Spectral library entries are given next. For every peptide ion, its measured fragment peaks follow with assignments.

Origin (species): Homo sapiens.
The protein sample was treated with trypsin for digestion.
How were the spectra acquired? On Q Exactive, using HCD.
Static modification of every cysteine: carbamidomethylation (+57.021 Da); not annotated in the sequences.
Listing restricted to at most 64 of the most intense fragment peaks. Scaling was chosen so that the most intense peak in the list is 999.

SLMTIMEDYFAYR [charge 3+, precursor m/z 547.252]
110.071 515
112.086 95 imm. R-17
115.086 107
116.070 112
120.080 780 imm. F
129.102 282
130.065 94
130.086 135
133.085 87
136.075 724 imm. Y
147.113 252
158.092 205 y1-17
159.091 192
167.081 86
170.059 89
173.128 377 a2
175.118 999 y1
183.149 245
184.107 95
187.143 76
199.180 189
200.139 71
201.122 215 b2
211.143 80
212.102 340
215.139 84
217.133 333
225.845 257
226.118 85
227.102 67
233.094 106
233.163 69
244.165 362
245.127 191
268.137 86
269.122 107
272.172 102
276.132 156
286.150 270
303.177 90
308.196 71
325.186 138
333.190 69
338.179 76 y2
355.190 73
357.248 71
373.188 176
409.215 228 y3
415.200 105 b4-18
416.193 85
430.242 143
433.213 117 b4
528.280 98 b5-18
529.285 115
530.270 454
538.322 82
541.290 66
549.284 246
556.283 278 y4
640.432 75
719.340 143 y5
768.498 74
784.436 212
834.380 92 y6
Certainty: 99%